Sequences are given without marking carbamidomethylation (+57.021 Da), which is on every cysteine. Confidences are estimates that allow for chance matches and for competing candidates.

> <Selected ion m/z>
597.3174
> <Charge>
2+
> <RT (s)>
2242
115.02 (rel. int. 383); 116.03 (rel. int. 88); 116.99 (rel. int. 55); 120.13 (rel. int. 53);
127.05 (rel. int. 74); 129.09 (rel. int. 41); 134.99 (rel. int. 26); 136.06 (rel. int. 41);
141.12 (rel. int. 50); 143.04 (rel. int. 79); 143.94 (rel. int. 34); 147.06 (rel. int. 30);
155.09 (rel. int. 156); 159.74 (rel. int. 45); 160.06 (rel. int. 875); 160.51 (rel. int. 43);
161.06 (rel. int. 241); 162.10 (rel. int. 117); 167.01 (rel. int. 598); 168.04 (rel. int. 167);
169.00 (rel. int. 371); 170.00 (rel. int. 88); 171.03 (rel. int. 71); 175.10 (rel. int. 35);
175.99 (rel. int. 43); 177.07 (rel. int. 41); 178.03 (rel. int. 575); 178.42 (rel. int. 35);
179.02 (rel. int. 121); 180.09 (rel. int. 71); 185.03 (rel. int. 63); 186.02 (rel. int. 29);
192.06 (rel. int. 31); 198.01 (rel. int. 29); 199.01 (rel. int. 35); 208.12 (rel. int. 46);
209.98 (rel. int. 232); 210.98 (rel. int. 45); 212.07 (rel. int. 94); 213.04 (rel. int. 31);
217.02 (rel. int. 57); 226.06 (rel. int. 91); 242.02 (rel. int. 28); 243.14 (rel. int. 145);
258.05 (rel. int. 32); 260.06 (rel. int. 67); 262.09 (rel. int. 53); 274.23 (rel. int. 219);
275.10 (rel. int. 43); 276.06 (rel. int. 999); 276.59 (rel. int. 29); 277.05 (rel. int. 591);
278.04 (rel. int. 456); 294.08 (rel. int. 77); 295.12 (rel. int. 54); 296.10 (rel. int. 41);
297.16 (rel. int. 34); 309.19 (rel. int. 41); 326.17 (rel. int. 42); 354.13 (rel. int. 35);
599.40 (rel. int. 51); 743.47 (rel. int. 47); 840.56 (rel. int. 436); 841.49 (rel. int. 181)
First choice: GPAQPGSPIDVR
Confidence in the match: probable
Modifications: none; Explained intensity: 15%; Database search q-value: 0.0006; Neutral mass: 1192.620 Da; Residues the ladder does not order: G1-P2, G6-S7, P8-D10
Assigned peaks: 840.56 = y8; 274.23 = y2; 841.49 = y8 M+1; 155.09 = b2; 226.06 = b3; 127.05 = a2; 599.40 = y5; 743.47 = y7; 208.12 = b3-18; 326.17 = a4; 175.10 = y1; 354.13 = b4

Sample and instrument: Proteins were subjected to digestion with trypsin. Fragmentation mode: HCD. Expect fragment mass errors of up to 0.5 m/z.